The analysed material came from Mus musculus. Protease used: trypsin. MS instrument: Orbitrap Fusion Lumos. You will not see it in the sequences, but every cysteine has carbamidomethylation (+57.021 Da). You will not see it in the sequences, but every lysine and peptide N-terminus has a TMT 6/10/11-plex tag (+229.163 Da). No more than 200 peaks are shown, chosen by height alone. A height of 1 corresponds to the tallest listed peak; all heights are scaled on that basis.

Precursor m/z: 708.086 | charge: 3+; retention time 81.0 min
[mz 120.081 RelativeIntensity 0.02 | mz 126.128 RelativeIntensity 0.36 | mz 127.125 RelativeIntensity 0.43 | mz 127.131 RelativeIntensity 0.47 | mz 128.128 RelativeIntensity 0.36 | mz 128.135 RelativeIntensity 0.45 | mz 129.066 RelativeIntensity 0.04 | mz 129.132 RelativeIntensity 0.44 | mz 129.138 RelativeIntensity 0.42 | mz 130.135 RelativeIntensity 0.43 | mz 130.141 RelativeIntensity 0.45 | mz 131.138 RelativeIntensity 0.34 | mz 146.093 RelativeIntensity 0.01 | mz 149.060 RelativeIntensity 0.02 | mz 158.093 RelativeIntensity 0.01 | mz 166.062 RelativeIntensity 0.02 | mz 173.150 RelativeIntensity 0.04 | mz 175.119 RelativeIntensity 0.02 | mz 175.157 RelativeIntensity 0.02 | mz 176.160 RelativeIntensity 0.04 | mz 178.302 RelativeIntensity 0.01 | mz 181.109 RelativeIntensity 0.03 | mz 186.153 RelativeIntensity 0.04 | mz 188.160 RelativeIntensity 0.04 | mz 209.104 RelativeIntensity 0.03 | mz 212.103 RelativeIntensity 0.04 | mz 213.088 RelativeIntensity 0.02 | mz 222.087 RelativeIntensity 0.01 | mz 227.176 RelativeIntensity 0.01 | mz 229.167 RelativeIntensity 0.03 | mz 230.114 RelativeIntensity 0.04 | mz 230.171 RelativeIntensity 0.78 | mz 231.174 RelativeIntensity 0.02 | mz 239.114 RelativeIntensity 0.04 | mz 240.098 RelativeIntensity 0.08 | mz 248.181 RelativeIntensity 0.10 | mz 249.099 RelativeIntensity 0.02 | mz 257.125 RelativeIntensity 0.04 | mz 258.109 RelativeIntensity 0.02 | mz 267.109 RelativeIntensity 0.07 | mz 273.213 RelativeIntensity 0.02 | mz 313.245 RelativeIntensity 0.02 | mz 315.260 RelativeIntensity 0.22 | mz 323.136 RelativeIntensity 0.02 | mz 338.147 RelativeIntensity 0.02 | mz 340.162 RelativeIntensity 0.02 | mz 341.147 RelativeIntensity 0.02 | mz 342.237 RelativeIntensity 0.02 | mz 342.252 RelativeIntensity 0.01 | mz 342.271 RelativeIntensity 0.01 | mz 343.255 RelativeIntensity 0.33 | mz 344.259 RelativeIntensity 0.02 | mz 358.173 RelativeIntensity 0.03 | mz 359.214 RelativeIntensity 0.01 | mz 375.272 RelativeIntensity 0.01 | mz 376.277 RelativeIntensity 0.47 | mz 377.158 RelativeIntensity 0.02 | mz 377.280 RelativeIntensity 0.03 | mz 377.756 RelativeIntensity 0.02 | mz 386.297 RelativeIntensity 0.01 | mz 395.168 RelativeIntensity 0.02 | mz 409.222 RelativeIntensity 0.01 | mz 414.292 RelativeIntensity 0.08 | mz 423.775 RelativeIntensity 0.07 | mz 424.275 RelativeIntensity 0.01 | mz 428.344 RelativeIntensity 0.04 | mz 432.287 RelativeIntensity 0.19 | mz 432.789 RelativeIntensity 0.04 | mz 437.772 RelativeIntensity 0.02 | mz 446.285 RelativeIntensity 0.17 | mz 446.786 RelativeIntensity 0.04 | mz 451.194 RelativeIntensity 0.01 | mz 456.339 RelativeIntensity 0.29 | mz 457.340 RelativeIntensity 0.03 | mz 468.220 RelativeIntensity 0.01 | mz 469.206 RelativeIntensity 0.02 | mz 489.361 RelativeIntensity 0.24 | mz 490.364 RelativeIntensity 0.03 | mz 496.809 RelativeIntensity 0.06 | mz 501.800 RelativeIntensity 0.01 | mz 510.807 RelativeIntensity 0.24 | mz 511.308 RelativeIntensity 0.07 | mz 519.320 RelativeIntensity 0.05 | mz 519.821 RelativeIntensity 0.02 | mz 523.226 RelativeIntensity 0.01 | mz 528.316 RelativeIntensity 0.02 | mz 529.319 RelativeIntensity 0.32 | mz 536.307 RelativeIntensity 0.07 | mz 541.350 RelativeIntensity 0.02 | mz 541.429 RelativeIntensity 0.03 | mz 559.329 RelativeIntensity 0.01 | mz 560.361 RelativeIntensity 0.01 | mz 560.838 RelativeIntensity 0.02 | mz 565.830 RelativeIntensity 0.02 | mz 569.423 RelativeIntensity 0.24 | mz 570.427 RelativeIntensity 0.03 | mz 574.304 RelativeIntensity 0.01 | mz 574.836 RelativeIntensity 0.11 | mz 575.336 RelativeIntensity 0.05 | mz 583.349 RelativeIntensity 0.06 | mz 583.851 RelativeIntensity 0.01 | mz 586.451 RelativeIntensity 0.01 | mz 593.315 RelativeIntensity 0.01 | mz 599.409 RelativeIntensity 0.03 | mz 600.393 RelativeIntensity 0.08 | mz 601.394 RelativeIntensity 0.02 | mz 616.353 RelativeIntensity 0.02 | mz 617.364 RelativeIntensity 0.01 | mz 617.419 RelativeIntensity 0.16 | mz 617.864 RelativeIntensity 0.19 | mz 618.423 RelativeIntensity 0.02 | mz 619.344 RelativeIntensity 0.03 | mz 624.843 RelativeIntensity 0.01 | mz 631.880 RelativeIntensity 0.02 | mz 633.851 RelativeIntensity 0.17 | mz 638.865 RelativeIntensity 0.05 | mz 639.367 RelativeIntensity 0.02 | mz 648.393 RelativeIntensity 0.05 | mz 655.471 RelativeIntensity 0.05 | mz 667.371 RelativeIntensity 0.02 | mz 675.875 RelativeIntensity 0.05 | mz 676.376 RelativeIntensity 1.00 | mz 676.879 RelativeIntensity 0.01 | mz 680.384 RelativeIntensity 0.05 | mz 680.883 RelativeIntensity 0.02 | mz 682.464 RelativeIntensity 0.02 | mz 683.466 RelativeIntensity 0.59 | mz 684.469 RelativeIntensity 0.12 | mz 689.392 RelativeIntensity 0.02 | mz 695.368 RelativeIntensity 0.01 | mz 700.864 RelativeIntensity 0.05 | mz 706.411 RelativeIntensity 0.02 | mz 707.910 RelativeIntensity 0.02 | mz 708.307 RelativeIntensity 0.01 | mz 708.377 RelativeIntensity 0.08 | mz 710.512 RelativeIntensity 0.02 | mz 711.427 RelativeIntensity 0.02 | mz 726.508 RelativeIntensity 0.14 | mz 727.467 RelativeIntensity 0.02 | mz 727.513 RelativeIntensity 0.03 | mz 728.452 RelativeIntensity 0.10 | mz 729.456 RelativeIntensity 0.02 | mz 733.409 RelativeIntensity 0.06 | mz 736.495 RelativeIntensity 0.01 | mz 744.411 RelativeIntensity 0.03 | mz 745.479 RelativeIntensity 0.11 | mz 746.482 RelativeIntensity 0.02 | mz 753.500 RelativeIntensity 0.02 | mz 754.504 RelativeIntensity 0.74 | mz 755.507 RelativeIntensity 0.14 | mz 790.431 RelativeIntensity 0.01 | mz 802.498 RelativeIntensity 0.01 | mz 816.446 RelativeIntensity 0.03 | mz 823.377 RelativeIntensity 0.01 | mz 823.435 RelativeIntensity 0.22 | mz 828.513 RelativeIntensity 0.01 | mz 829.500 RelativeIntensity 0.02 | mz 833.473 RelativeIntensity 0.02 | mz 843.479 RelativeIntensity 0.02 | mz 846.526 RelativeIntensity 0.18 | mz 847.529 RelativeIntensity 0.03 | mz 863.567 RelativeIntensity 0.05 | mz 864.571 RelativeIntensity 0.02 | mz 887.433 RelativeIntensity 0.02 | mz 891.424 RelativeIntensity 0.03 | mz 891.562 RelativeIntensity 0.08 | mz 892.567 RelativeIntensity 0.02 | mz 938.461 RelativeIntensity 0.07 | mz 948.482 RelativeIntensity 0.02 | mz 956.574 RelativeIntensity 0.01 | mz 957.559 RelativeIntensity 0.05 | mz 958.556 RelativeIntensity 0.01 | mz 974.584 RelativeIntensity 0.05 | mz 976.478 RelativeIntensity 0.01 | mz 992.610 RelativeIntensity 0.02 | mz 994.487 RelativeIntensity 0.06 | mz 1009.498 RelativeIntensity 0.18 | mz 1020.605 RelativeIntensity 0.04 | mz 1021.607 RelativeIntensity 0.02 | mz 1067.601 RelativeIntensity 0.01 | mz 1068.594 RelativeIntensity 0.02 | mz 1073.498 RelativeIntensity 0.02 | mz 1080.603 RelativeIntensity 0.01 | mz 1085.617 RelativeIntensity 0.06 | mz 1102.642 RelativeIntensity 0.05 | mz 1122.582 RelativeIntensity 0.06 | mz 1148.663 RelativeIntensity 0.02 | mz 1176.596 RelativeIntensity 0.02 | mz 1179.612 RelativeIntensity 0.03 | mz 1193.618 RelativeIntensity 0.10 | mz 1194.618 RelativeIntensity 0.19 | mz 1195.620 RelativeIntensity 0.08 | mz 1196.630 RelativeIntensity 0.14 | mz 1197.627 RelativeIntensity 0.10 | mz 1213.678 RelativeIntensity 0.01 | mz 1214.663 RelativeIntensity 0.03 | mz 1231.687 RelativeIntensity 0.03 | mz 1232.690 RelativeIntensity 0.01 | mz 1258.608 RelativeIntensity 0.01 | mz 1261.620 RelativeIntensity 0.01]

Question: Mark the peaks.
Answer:
y1 +K 376.277
y2 +L 489.361
y3 +Q 617.419
y4 +Q 745.479
y5 +T 846.526
y6 +Q 974.584
y7 +Q 1102.642
y8 +E 1231.687
y8++ 616.353
b1 +L 343.255
b2 +L 456.339
b3 +I 569.423
b4 +N 683.466
b5 +A 754.504
b6 +H 891.562
b6++ 446.285
b7 +E 1020.605
b7++ 510.807
b8 +Q 1148.663
b8++ 574.836
b9++ +Q 638.865
b10++ +T 689.392
y3-H2O 599.409
y3-NH3 600.393
y4-H2O 727.467
y4-NH3 728.452
y5-H2O 828.513
y5-NH3 829.500
y6-H2O 956.574
y6-NH3 957.559
y7-NH3 1085.617
y8-H2O 1213.678
y8-NH3 1214.663
y9-H2O++ 675.875
b5-H2O 736.495
b6-NH3++ 437.772
b7-H2O++ 501.800
b8-H2O++ 565.830
b10-H2O++ 680.384
b11-H2O++ 744.411
a1 315.260
a2 428.344
a3 541.429
a4 655.471
a5 726.508
a6 863.567
a7 992.610
int. AH-CO 181.109
int. AH 209.104
int. QT-H2O 212.103
int. LI 227.176
int. QT 230.114
int. HE-CO 239.114
int. EQ-H2O 240.098
int. HE-H2O 249.099
int. QQ 257.125
int. EQ 258.109
int. HE 267.109
int. AHE 338.147
int. QQT-H2O 340.162
int. QQT 358.173
int. HEQ-H2O 377.158
int. HEQ 395.168
int. HEQQ 523.226
tag ion 230.171
tag reporter 126.128
tag reporter 127.125
tag reporter 127.131
tag reporter 128.128
tag reporter 128.135
tag reporter 129.132
tag reporter 129.138
tag reporter 130.135
tag reporter 130.141
tag reporter 131.138
tag ion 13C 231.174
b1 13C 344.259
y1 13C 377.280
b6++ 13C 446.786
b2 13C 457.340
y2 13C 490.364
b7++ 13C 511.308
b3 13C 570.427
b8++ 13C 575.336
y3-NH3 13C 601.394
y3 13C 618.423
b9++ 13C 639.367
b10-H2O++ 13C 680.883
b4 13C 684.469
a5 13C 727.513
y4-NH3 13C 729.456
y4 13C 746.482
b5 13C 755.507
y5 13C 847.529
a6 13C 864.571
b6 13C 892.567
y6-NH3 13C 958.556
b7 13C 1021.607
y8 13C 1232.690

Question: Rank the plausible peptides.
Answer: LLINAHEQQTQQLK
Conf.: 99%
Not ruled out: none close
Probably co-isolated: IADFGM[Oxidation]CK (2+, m/z 708.38): b2 414.292, b3 529.319, y2 536.307, b5 733.409, y5 887.433, y7 1073.498